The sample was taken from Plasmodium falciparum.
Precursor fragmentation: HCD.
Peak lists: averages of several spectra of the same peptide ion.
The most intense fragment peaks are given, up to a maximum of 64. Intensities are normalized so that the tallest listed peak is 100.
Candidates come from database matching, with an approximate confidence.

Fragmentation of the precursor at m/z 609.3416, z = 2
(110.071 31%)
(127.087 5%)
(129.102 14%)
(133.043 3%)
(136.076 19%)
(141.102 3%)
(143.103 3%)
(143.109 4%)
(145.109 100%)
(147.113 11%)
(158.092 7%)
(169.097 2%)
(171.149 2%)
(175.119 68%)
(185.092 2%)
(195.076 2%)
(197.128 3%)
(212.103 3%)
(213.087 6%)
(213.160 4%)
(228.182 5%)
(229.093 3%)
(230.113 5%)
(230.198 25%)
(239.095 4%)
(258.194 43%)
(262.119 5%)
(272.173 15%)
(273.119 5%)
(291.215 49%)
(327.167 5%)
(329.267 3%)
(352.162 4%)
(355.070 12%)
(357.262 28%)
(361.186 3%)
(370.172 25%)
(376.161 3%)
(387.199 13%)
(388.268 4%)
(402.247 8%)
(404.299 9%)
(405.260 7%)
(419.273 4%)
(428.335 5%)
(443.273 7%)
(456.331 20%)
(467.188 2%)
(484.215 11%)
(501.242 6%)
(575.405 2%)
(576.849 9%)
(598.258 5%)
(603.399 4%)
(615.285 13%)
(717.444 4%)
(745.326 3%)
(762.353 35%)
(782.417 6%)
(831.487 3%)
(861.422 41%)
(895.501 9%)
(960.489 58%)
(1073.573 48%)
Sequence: [iTRAQ4plex]-IVVFNNPDR
Match probability: 0.99
Runners-up: none close
Elemental formula: C52[13C]3H88N15[15N]O15
Bonds covered: 7 of 8
From protein: Multidrug resistance protein 1 (PF3D7_0523000, Q7K6A5)
Species: Plasmodium falciparum
Order not fixed by the main ion series: P7-D8
Matched peaks: 175.119 -> y1; 387.199 -> y3; 501.242 -> y4; 615.285 -> y5; 762.353 -> y6; 861.422 -> y7; 960.489 -> y8; 258.194 -> b1; 357.262 -> b2; 456.331 -> b3; 603.399 -> b4; 717.444 -> b5; 831.487 -> b6; 158.092 -> y1-NH3; 273.119 -> y2-NH3; 370.172 -> y3-NH3; 484.215 -> y4-NH3; 598.258 -> y5-NH3; 745.326 -> y6-NH3; 230.198 -> a1; 329.267 -> a2; 428.335 -> a3; 575.405 -> a4; 185.092 -> int PD-CO; 212.103 -> int NP; 213.087 -> int PD; 229.093 -> int NN; 262.119 -> int FN; 361.186 -> int VFN; 376.161 -> int FNN; 145.109 -> intact tag